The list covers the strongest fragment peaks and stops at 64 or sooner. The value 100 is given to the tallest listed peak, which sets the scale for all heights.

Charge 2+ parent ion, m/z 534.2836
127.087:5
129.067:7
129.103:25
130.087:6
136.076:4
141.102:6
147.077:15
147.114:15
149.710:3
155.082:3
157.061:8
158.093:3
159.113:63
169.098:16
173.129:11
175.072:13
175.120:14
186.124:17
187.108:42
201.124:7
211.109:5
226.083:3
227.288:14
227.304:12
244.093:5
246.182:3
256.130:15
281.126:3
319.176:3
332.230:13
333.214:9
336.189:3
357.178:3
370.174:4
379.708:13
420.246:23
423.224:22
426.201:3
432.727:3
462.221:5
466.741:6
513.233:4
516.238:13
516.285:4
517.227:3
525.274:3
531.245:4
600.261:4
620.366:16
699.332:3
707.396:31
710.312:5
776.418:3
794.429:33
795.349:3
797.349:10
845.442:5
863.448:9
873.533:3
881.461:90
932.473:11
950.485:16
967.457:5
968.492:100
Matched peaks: 129.103 y1-H2O; 130.087 y1-NH3; 147.077 int SS-CO; 147.114 y1; 157.061 int SS-H2O; 159.113 a2; 169.098 b2-H2O; 173.129 int SL-CO; 175.072 int SS; 187.108 b2; 201.124 int SL; 246.182 y2; 256.130 b3-H2O; 333.214 y3; 420.246 y4; 517.227 b6-H2O; 525.274 prec-H2O^2; 620.366 y6; 707.396 y7; 776.418 y8-H2O; 794.429 y8; 863.448 y9-H2O; 881.461 y9; 950.485 y10-H2O; 968.492 y10
Top candidate: VSSSSSLSSVK (99%)
Modified residues: none; Monoisotopic mass: 1066.5506 Da; Error: +1.9 ppm; Share of listed intensity explained: 69%; Bonds covered: 9 of 10

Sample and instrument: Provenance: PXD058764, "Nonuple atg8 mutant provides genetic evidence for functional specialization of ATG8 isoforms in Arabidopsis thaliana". Sample from Arabidopsis thaliana. Sample conditions: strain: Col-0; material: seedlings, 7-day-old; extract: streptavidin pull-down of biotinylated proteins, on-bead trypsin digest. Cleavage enzyme: trypsin. Mass spectrometer: Orbitrap Exploris 480. Fragmentation method: HCD.